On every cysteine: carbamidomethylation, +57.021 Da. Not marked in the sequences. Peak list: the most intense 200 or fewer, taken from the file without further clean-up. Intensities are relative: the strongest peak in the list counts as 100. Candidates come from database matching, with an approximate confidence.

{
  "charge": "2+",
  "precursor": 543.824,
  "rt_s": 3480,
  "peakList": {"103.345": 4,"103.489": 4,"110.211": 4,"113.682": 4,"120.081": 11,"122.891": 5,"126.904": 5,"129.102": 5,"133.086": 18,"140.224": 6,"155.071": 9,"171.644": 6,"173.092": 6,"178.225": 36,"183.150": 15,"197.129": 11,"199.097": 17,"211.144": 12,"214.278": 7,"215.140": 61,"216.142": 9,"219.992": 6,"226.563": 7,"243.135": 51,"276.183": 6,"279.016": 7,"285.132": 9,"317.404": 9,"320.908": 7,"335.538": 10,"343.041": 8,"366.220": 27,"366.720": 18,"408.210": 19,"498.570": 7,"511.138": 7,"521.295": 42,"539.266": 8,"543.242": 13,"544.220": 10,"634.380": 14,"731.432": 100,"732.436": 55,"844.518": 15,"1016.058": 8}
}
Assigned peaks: y_4 = 408.210; y_5 = 521.295; y_6 = 634.380; y_7 = 731.432; y_7++ = 366.220; y_8 = 844.518; b_2 = 243.135; y_1-H2O = 129.102; a_2 = 215.140; internal-IP-CO = 183.150; internal-IP = 211.144; a_2 isotope = 216.142; y_7++ isotope = 366.720; y_7 isotope = 732.436
Candidate peptides: {"EIIPIISSSK": "firm"}
Mods: none; Calculated mass: 1085.6332 Da; Explained intensity: 62%; Cleavages seen: 5 of 9; Taxon: Plasmodium berghei; Stretches of unproven order: E1-I2, S7-K10

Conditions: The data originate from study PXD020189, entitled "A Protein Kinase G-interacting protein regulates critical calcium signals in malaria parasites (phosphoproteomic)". The sample under study is from Plasmodium berghei ANKA. Sample conditions: strain: ANKA. The enzyme used for digestion was trypsin. MS instrument: Orbitrap Fusion Lumos.